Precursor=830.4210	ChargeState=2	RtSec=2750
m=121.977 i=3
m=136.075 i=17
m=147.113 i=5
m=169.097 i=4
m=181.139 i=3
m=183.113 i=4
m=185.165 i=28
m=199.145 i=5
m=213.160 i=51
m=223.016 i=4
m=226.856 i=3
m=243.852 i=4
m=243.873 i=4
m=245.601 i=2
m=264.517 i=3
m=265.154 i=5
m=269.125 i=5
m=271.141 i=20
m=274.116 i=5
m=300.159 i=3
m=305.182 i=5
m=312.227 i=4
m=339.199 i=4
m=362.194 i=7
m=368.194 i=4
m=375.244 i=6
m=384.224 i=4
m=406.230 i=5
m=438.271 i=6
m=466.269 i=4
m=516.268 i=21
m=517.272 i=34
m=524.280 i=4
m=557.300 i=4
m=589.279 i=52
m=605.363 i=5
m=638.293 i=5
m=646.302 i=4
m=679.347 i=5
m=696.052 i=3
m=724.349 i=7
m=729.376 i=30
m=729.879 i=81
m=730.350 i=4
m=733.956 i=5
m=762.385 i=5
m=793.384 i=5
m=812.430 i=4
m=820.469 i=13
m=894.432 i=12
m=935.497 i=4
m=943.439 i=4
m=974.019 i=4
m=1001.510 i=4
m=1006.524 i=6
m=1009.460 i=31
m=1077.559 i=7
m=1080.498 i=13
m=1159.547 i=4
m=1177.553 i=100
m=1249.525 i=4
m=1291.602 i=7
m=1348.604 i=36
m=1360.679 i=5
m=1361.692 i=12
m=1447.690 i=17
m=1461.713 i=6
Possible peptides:
1. IVVGNPAN[+0.9840]TNC[+57.0215]LTASK, 0.99
Chemical formula: C69H118N20O25S; Calculated mass: 1658.8298 Da; Bonds covered: 12 of 15; Source protein: Malate dehydrogenase, cytoplasmic (MDH1, P40925); Residues the ladder does not order: I1-V2, C11-L12, A14-S15
Matched peaks:
m/z 147.113: y1
m/z 169.097: internal PA
m/z 185.165: a2
m/z 199.145: internal VV
m/z 213.160: b2
m/z 269.125: internal GNP
m/z 271.141: internal VGN
m/z 305.182: y3
m/z 312.227: b3
m/z 368.194: internal VGNP
m/z 406.230: y4
m/z 466.269: b5-NH3
m/z 589.279: y11++
m/z 646.302: y12++
m/z 679.347: y6
m/z 724.349: y14++
m/z 793.384: y7
m/z 894.432: y8
m/z 1009.460: y9
m/z 1080.498: y10
m/z 1159.547: y11-H2O
m/z 1177.553: y11
m/z 1291.602: y12
m/z 1348.604: y13
m/z 1447.690: y14

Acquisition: Source organism: Homo sapiens. Sample details: strain: HCA2-hTert; material: primary fibroblasts; genotype: ATG7 knockout; treatment: heavy SILAC labeling (13C6 Arg, 13C6 Lys); time: 6 days of labeling; medium: SILAC MEM with 15% dialyzed FBS; setting: confluent quiescent culture. Fragmentation was carried out by HCD.